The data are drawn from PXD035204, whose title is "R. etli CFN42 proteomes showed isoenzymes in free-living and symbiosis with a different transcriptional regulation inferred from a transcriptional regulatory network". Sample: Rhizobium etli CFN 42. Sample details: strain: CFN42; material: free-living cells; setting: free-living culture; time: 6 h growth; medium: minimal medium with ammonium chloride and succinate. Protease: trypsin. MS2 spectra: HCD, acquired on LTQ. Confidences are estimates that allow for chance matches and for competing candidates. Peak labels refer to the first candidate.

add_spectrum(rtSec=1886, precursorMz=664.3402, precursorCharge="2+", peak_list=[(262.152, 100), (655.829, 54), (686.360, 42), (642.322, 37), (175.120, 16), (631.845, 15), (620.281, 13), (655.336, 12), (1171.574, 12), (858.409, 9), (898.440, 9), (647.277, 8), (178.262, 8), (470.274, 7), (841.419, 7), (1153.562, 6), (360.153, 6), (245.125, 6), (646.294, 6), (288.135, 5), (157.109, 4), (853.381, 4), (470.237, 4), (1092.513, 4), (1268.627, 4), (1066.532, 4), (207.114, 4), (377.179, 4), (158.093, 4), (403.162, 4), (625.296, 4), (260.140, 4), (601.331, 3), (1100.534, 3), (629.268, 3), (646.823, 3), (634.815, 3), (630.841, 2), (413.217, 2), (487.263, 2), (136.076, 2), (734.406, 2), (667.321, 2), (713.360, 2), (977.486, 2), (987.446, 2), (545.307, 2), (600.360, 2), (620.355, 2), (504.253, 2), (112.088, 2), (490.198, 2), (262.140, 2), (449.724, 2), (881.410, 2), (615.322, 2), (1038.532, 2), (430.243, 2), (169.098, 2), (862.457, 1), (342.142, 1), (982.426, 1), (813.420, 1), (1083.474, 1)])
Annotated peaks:
y1 175.120
y2 262.152
y4 430.243
y5 487.263
y6 615.322
y7 686.360
y9 858.409
y10 987.446
y11 1100.534
y12 1171.574
b4 470.274
b6 642.322
b7 713.360
b8 841.419
b9 898.440
b9++ 449.724
b11 1066.532
b12 1153.562
y1-H2O 157.109
y1-NH3 158.093
y2-NH3 245.125
y4-NH3 413.217
y5-NH3 470.237
b6-NH3 625.296
b9-NH3 881.410
b10-H2O 977.486
a8 813.420
a11 1038.532
parent-H2O++ 655.336
parent-NH3++ 655.829
internal-PA 169.098
immonium R-NH3 112.088
Plausible peptides:
- RALEGDAQGPASR	very high
PTMs: none
Share of listed intensity explained: 74%
Taxon: Rhizobium etli